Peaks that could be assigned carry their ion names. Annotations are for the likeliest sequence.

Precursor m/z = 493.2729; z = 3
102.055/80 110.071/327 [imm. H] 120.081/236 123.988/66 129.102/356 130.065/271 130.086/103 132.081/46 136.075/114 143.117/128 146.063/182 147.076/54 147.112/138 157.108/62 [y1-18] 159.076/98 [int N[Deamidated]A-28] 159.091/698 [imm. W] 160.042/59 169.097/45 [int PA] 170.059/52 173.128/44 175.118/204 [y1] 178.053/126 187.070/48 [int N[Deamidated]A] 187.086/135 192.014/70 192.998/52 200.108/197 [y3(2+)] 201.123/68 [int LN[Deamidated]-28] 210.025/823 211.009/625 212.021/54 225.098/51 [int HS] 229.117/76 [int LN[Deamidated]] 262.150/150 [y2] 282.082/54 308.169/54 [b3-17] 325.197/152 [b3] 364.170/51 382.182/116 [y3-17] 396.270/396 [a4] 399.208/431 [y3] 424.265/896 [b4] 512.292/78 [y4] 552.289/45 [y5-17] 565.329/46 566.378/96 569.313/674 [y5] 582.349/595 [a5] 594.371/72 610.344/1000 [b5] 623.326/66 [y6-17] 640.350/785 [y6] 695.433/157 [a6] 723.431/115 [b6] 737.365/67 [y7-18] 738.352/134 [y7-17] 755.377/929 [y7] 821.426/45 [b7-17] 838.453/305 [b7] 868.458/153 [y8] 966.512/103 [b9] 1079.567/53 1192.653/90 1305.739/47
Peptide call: RPAVWLN[Deamidated]AGIHSR
ID confidence: 99%
Molecular formula: C66H104N22O17
Precursor mass error: +1.3 ppm
Backbone bonds with an ion: 10 of 12
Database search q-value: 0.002
Protein match: Carboxypeptidase A4 (CPA4, Q9UI42)
Residues the ladder does not order: R1-A3

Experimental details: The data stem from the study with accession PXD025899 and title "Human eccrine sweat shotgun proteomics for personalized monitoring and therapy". The biological material was derived from Homo sapiens. Conditions of this sample: material: eccrine sweat; clinical group: healthy. The digesting enzyme was trypsin. MS/MS acquired on Q Exactive Plus. The software merged each recognised isotope cluster into one peak at charge 1.